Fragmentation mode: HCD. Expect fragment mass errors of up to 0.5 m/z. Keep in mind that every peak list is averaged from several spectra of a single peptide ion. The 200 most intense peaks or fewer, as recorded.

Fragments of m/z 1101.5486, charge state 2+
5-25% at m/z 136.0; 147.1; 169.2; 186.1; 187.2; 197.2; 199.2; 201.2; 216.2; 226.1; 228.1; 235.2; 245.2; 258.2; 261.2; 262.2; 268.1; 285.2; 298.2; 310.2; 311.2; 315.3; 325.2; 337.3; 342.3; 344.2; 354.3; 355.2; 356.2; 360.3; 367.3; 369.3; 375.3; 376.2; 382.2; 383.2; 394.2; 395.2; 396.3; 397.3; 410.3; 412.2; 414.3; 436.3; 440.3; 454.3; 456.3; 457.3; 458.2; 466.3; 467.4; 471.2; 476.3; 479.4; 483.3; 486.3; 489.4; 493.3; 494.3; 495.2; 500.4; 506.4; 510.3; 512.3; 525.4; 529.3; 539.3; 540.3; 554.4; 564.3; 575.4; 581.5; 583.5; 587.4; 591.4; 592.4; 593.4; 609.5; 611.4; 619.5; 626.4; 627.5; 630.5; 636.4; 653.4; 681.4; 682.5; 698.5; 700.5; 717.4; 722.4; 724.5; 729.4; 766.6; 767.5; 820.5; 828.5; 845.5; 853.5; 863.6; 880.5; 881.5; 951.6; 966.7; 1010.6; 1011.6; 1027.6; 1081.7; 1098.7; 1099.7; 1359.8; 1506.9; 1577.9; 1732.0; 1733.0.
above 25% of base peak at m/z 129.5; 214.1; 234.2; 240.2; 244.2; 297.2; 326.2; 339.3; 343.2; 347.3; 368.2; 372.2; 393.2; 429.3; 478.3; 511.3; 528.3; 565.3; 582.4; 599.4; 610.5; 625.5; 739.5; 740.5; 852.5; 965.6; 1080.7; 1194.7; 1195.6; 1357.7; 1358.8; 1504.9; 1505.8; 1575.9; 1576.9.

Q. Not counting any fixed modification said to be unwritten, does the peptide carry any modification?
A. Negative.

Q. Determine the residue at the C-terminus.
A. Lysine, i.e. K.

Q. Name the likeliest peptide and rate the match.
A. VNEQGVAFYNDLINFMISK
Confidence: very strong, 99%

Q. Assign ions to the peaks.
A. 136.0 immonium Y | 147.1 y1 | 186.1 a2 | 197.2 b2-NH3 | 214.1 b2 | 216.2 y2-H2O | 234.2 y2 | 315.3 a3 | 325.2 b3-H2O | 326.2 b3-NH3 | 343.2 b3 | 347.3 y3 | 454.3 b4-NH3 | 471.2 b4 | 478.3 y4 | 479.4 y4 13C | 500.4 a5 | 510.3 b5-H2O | 511.3 b5-NH3 | 512.3 b5-NH3 13C | 528.3 b5 | 529.3 b5 13C | 599.4 a6 | 625.5 y5 | 626.4 y5 13C | 627.5 b6 | 681.4 b7-NH3 | 682.5 b7-NH3 13C | 698.5 b7 | 722.4 y6-NH3 | 739.5 y6 | 740.5 y6 13C | 828.5 b8-NH3 | 845.5 b8 | 852.5 y7 | 853.5 y7 13C | 965.6 y8 | 966.7 y8 13C | 1080.7 y9 | 1081.7 y9 13C | 1194.7 y10 | 1195.6 y10 13C | 1357.7 y11 | 1358.8 y11 13C | 1504.9 y12 | 1505.8 y12 13C | 1575.9 y13 | 1576.9 y13 13C | 1732.0 y15 | 1733.0 y15 13C

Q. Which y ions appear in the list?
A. y1, y2, y3, y4, y5, y6, y7, y8, y9, y10, y11, y12, y13 and y15.

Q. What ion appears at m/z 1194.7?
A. The peak at m/z 1194.7 comes from y10, that is, the last 10 residues (NDLINFMISK), charge 1+.

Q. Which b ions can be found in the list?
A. b2, b3, b4, b5, b6, b7 and b8.